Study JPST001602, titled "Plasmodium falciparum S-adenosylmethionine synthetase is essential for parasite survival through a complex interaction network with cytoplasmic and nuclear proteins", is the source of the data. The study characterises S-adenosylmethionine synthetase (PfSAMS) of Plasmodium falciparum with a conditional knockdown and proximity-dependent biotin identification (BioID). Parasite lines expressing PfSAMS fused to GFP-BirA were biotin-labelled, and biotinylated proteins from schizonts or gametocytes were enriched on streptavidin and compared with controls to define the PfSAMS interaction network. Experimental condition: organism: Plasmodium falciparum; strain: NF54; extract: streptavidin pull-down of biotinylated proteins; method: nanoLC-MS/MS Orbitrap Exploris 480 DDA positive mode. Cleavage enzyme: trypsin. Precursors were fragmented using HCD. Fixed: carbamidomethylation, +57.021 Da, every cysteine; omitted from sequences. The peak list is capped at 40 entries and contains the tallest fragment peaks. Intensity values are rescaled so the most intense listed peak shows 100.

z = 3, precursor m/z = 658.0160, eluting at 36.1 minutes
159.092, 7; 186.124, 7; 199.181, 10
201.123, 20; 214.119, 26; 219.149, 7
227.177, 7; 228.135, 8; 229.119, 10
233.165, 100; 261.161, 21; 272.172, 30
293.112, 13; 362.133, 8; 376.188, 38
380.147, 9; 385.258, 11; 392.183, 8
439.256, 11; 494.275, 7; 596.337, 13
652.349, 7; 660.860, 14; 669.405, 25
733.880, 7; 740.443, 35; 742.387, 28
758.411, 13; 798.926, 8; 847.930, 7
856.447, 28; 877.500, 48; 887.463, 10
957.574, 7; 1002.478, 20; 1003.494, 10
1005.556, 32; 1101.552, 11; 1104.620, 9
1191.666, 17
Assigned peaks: {"199.181": "internal II-CO", "201.123": "internal ID-CO", "227.177": "internal II", "228.135": "internal VQ", "229.119": "internal ID", "233.165": "a2", "261.161": "b2", "272.172": "y2", "293.112": "internal YE", "362.133": "internal YES-H2O", "376.188": "b3", "380.147": "internal YES", "385.258": "y3", "392.183": "internal DIY", "439.256": "y8(2+)", "596.337": "y11(2+)", "652.349": "precursor-NH3(3+)", "660.860": "y12(2+)", "669.405": "y6", "733.880": "y13-NH3(2+)", "740.443": "y7", "742.387": "y13(2+)", "798.926": "y14(2+)", "847.930": "y15-NH3(2+)", "856.447": "y15(2+)", "877.500": "y8", "1005.556": "y9", "1104.620": "y10", "1191.666": "y11"}
Candidate: FIDIYESVQHAGNIIPR
Confidence in the match: firm, 99%
Monoisotopic mass: 1971.0214 Da
Precursor mass error: +2.4 ppm
Explained intensity: 82%
Cleavages seen: 12 of 16
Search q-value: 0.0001